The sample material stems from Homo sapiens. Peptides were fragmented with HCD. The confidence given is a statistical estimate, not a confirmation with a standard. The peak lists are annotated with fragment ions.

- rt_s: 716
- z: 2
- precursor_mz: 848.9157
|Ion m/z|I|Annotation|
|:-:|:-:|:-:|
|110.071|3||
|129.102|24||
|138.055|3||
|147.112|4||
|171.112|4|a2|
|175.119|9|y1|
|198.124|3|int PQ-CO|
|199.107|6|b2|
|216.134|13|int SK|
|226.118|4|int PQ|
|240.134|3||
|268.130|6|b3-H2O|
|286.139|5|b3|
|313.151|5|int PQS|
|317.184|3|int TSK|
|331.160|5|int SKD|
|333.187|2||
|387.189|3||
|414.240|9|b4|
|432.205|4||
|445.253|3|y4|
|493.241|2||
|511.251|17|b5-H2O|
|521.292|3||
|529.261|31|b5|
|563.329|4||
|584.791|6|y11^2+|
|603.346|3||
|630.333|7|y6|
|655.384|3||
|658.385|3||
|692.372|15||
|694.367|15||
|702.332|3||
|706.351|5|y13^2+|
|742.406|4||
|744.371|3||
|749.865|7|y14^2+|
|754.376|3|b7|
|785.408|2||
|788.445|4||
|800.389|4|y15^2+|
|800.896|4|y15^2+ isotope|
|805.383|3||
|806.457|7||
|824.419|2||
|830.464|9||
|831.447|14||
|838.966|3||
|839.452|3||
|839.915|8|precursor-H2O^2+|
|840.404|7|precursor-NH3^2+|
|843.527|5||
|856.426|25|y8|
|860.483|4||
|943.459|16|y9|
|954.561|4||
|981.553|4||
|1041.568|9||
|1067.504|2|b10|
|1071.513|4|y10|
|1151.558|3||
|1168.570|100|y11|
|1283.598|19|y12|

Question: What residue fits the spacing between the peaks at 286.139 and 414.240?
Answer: The gap is 128.101, which matches lysine (K), residue mass 128.095.

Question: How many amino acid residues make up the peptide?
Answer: The peptide is 16 residues long.

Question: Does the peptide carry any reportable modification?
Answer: No, none.

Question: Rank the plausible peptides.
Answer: PTSKDPQSPEGQAQAR 99%

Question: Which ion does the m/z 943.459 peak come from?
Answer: m/z 943.459 = y9; the last 9 residues (SPEGQAQAR), charge 1+.

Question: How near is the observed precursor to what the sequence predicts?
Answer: We calculate m/z 848.9161, so the error is -0.5 ppm.

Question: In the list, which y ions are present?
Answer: y1, y4, y6, y8, y9, y10, y11, y12, y13, y14 and y15.